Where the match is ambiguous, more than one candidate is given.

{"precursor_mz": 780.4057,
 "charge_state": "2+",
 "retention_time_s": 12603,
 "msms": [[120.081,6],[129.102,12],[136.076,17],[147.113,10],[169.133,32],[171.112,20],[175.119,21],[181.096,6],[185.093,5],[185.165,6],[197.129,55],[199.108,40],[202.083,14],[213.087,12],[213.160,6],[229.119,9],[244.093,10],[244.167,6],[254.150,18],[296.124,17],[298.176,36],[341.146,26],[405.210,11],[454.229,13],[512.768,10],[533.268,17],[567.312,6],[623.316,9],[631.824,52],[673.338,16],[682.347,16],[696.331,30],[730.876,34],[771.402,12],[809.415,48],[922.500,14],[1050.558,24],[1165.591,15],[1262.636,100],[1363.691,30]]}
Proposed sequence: VPTPDQILYQTER (99%)
PTMs: none
Monoisotopic mass: 1558.7991 Da
Error: -1.5 ppm
Explained intensity: 85%
Neutral mass: 1558.797 Da
Order not fixed by the main ion series: T11-E12
Fragment matches: 175.119 [y1 +R], 405.210 [y3 +TE], 533.268 [y4 +Q], 696.331 [y5 +Y], 809.415 [y6 +L], 922.500 [y7 +I], 1050.558 [y8 +Q], 1165.591 [y9 +D], 1262.636 [y10 +P], 631.824 [y10 2+], 1363.691 [y11 +T], 682.347 [y11 2+], 730.876 [y12 2+ +P], 197.129 [b2 +VP], 298.176 [b3 +T], 673.338 [y11-H2O 2+], 169.133 [a2], 771.402 [prec-H2O 2+], 171.112 [int(PT-CO)], 181.096 [int(PT-H2O)], 185.093 [int(PD-CO)], 199.108 [int(PT)], 213.087 [int(PD)], 244.093 [int(DQ)], 341.146 [int(PDQ)], 454.229 [int(PDQI)], 567.312 [int(PDQIL)], 136.076 [immonium Y]

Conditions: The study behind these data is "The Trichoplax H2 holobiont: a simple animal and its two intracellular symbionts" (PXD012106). organism=Trichoplax sp. H2. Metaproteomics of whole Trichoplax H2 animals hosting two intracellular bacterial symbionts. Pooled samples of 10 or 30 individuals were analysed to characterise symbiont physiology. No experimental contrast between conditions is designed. Sample conditions: material: whole animals. The enzyme used for digestion was trypsin. Instrument and fragmentation method: Q Exactive, HCD.